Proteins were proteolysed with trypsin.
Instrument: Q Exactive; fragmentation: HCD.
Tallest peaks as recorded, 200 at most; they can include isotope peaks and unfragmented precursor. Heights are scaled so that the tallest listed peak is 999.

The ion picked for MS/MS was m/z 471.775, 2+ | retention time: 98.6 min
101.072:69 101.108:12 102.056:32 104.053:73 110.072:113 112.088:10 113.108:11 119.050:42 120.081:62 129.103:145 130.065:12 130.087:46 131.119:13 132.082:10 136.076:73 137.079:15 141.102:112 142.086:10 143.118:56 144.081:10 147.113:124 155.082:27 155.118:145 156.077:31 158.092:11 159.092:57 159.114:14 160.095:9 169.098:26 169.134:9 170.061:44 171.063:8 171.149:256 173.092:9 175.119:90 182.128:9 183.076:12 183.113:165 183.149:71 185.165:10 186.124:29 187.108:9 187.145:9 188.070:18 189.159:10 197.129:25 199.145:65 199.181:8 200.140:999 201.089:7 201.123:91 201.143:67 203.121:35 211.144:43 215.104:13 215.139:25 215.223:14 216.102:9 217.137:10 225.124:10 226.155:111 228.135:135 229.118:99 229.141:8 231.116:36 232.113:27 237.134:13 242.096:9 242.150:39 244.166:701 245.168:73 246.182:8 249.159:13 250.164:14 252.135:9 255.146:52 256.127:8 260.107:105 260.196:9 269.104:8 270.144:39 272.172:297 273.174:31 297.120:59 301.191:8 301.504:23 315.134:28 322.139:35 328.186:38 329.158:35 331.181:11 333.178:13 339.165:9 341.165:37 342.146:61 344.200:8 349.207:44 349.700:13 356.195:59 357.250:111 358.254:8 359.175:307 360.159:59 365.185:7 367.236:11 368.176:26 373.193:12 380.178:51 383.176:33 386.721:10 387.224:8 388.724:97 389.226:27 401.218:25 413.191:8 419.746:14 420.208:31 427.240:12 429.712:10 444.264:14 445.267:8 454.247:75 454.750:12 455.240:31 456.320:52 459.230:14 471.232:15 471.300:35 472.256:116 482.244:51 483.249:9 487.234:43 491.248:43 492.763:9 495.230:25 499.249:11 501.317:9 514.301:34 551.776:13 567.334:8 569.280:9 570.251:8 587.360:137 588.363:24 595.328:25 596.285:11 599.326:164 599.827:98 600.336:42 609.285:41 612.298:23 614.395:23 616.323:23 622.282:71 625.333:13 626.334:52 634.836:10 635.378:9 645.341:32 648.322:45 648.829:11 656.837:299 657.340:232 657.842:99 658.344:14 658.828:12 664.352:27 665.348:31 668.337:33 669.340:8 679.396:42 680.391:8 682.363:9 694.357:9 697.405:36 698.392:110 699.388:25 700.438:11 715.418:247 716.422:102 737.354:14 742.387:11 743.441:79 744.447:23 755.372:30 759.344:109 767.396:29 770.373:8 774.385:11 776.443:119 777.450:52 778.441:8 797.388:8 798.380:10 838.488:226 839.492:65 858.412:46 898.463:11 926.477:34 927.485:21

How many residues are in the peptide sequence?
Number of residues: 8.

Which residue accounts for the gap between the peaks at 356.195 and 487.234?
The spacing of 131.039 matches methionine (M), whose residue mass is 131.040.

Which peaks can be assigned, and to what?
147.113 [y(1)], 244.166 [y(2)], 357.250 [y(3)], 456.320 [y(4)], 587.360 [y(5)], 715.418 [y(6)], 228.135 [b(2)], 356.195 [b(3)], 487.234 [b(4)], 129.103 [y(1)-H2O], 130.087 [y(1)-NH3], 226.155 [y(2)-H2O], 698.392 [y(6)-NH3], 349.700 [y(6)-NH3^2], 339.165 [b(3)-NH3], 569.280 [b(5)-NH3], 682.363 [b(6)-NH3], 200.140 [a(2)], 344.200 [internal-MVI], 359.175 [internal-QMV], 373.193 [internal-IQM], 101.072 [imm. Q], 101.108 [imm. K], 104.053 [imm. M], 201.143 [a(2) M+1], 229.141 [b(2) M+1], 245.168 [y(2) M+1], 358.254 [y(3) M+1], 588.363 [y(5) M+1], 716.422 [y(6) M+1]

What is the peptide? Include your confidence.
NIQMVIPK (firm)